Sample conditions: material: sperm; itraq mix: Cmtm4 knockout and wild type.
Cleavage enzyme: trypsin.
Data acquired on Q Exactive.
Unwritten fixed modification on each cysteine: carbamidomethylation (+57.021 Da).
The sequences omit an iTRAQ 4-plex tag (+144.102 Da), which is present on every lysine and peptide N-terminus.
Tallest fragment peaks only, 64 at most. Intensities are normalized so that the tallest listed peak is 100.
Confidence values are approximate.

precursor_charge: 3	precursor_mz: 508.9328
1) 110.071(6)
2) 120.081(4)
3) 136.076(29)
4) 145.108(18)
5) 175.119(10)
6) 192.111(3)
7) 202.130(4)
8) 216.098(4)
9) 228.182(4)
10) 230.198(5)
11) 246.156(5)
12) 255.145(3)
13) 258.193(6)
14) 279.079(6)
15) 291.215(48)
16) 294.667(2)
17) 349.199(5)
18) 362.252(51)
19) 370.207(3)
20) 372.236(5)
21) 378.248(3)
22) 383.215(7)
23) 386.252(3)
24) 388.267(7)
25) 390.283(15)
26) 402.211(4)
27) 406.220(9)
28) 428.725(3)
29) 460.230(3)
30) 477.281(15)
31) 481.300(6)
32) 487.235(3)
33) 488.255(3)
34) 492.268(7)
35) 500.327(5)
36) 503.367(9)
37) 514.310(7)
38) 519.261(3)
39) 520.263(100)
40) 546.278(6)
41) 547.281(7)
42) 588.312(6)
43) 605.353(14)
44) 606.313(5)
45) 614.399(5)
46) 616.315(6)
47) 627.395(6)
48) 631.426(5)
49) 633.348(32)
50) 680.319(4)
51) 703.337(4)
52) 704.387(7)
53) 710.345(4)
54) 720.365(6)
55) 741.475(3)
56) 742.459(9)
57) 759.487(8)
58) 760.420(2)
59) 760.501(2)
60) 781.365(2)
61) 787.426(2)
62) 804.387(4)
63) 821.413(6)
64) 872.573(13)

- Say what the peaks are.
  immonium F 120.081, cleaved tag 145.108, b1 202.130, internal TN 216.098, y1 291.215, b2 349.199, y2 362.252, b3 406.220, y3 477.281, a4 492.268, b4 520.263, y4-H2O 588.312, a5 605.353, b5-NH3 616.315, b5 633.348, y5-NH3 703.337, b6 704.387, y5 720.365, b7-H2O 787.426, y6-NH3 804.387, y6 821.413

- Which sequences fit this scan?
  #1 GFGNIATNEDAK [99%]

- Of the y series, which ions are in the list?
  y1, y2, y3, y5 and y6.

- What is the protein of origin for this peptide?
  Fibrinogen beta chain (Fgb, Q8K0E8), residues 292 to 303.